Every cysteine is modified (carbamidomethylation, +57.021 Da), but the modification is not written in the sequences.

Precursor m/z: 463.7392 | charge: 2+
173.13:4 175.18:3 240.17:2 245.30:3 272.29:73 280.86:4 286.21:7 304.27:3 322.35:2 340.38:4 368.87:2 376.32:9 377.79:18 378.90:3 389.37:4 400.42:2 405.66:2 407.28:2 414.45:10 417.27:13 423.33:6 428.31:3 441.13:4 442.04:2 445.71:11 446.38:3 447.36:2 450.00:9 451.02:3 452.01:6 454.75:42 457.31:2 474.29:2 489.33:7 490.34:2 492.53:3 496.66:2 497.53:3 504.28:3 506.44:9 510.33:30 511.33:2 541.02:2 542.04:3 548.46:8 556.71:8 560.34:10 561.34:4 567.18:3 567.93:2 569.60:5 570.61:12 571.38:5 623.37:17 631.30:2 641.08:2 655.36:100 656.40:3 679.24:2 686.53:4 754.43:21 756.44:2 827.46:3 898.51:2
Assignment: ATMLSTFR - good, 90%
Modified residues: none
Chemical formula: C40H67N11O12S
Calculated monoisotopic mass: 925.4691 Da
Precursor mass error: -5.7 ppm
Bond coverage: 7 of 7
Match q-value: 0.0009
Residues whose order the peaks leave open: none
Annotated peaks:
b2 173.13
y1 175.18
b3-H2O 286.21
y2 322.35
y6 2+ 377.79
b4 417.27
y3 423.33
y7 2+ 428.31
precursor-H2O 2+ 454.75
b5 504.28
y4 510.33
y4 M+1 511.33
y5 623.37
y6 754.43

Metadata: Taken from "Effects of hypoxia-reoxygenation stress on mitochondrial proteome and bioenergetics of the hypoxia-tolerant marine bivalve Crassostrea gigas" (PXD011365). Derived from Magallana gigas. The sample: material: gill mitochondria; extract: phosphoprotein-enriched mitochondrial proteins. Protease for the digest: trypsin. MS2 resolution: low (0.5 m/z tolerance).